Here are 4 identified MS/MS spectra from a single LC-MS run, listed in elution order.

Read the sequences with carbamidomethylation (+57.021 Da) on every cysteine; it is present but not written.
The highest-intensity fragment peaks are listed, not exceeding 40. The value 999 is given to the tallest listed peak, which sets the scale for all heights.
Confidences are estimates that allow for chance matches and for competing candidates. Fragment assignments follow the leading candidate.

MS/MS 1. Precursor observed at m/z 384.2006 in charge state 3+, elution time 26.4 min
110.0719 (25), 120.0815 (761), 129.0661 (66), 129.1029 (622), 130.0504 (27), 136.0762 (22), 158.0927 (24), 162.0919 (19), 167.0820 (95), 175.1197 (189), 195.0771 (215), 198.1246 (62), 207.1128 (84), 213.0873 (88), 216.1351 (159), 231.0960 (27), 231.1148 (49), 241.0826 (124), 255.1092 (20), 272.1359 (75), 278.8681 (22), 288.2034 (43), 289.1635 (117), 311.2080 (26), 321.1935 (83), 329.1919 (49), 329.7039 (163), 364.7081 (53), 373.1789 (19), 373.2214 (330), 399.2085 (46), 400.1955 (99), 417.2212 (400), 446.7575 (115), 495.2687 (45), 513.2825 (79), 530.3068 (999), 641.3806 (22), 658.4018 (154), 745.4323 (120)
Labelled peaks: y1 +R = 175.1197 | y2 +N = 289.1635 | y3 +Q = 417.2212 | y4 +L = 530.3068 | y5 +K = 658.4018 | y5(2+) = 329.7039 | y6 +S = 745.4323 | y6(2+) = 373.2214 | y7(2+) +F = 446.7575 | y1-NH3 = 158.0927 | y2-NH3 = 272.1359 | y3-H2O = 399.2085 | y3-NH3 = 400.1955 | y4-NH3 = 513.2825 | y5-NH3 = 641.3806 | y5-NH3(2+) = 321.1935 | y6-NH3(2+) = 364.7081 | b2-H2O = 241.0826 | a2 = 231.0960 | SK-H2O internal = 198.1246 | SK internal = 216.1351 | immonium F = 120.0815
Candidates, best first:
  EEFSKLQNR - 99%
Elemental formula: C49H79N15O17
Monoisotopic mass: 1149.5778 Da
Backbone bonds with an ion: 7 of 8

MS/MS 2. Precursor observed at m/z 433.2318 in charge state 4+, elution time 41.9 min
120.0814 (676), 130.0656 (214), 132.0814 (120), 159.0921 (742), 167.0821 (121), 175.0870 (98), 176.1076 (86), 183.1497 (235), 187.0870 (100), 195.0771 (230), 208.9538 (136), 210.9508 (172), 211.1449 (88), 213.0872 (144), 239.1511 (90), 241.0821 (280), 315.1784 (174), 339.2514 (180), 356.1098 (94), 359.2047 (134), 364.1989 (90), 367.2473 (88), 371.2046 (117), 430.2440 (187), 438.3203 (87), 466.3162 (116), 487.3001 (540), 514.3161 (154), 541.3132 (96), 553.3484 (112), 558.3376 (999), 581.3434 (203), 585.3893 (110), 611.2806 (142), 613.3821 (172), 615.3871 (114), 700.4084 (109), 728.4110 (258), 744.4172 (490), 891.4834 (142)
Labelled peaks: y4 = 487.3001 | y5 +A = 558.3376 | y6 +W = 744.4172 | y7 +F = 891.4834 | y5-NH3 = 541.3132 | y6-NH3(2+) = 364.1989 | b2-H2O = 241.0821 | b3-H2O = 356.1098 | b5-H2O = 611.2806 | PI-CO internal = 183.1497 | PI internal = 211.1449 | ASR internal = 315.1784 | RPI internal = 367.2473 | DVR internal = 371.2046 | VRPI internal = 466.3162 | RPIF internal = 514.3161 | immonium F = 120.0814 | immonium W = 159.0921
Candidates, best first:
  EEDVRPIFWASRPK - 90%
Elemental formula: C79H120N22O22
Monoisotopic mass: 1728.8948 Da
Backbone bonds with an ion: 4 of 13

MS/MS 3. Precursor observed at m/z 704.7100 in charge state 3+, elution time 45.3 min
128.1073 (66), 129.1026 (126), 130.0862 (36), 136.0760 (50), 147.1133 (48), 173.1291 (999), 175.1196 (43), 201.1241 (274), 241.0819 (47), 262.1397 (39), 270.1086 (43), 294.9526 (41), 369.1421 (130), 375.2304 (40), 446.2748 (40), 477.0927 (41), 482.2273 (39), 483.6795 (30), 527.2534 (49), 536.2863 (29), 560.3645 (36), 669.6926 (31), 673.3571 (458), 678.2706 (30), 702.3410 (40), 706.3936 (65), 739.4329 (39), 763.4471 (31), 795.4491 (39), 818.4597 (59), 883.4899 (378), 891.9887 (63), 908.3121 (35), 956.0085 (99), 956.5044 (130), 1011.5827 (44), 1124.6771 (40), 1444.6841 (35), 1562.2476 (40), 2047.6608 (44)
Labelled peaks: y1 +K = 147.1133 | y2 +D = 262.1397 | y3 +I = 375.2304 | y6 +PSN = 673.3571 | y8 +PI = 883.4899 | y9 +K = 1011.5827 | y10 +I = 1124.6771 | y13(2+) +GTE = 706.3936 | y16(2+) +EQ[Deamidated]L = 891.9887 | y17(2+) +E = 956.5044 | b2 +SI = 201.1241 | y1-H2O = 129.1026 | y1-NH3 = 130.0862 | y15-H2O(2+) = 818.4597 | a2 = 173.1291
Candidates, best first:
  SIEEQ[Deamidated]LGTEIKPIPSNIDK - 99%
Elemental formula: C92H154N22O34
Monoisotopic mass: 2111.0998 Da
Backbone bonds with an ion: 10 of 18

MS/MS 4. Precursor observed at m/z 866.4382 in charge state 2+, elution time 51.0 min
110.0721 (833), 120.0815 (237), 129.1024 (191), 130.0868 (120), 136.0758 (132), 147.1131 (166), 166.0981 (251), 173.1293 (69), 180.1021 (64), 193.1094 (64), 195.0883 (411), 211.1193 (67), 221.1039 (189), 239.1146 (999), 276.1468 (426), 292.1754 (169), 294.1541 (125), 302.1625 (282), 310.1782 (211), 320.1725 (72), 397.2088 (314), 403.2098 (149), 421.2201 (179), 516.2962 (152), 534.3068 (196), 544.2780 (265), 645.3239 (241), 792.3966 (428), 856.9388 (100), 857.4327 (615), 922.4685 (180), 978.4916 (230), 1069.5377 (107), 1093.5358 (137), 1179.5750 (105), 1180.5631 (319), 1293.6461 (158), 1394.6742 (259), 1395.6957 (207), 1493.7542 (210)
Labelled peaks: y1 +K = 147.1131 | y2 +Y = 310.1782 | y3 +S = 397.2088 | y4 +F = 544.2780 | y5 +T = 645.3239 | y6 +F = 792.3966 | y8 +SV = 978.4916 | y9 +N[Deamidated] = 1093.5358 | y10 +S = 1180.5631 | y11 +L = 1293.6461 | y12 +T = 1394.6742 | y13 +V = 1493.7542 | b2 +HT = 239.1146 | y1-H2O = 129.1024 | y1-NH3 = 130.0868 | b2-H2O = 221.1039 | b3-H2O = 320.1725 | b4-H2O = 421.2201 | b5-H2O = 534.3068 | b9-H2O = 922.4685 | b10-H2O = 1069.5377 | a2 = 211.1193 | p-H2O(2+) = 857.4327 | immonium H = 110.0721 | immonium F = 120.0815 | immonium Y = 136.0758
Candidates, best first:
  HTVTLSN[Deamidated]SVFTFSYK - 99%
Elemental formula: C80H118N18O25
Monoisotopic mass: 1730.8516 Da
Backbone bonds with an ion: 12 of 14

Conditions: The sample was sourced from Homo sapiens. Cleavage enzyme: trypsin. Fragmented using HCD.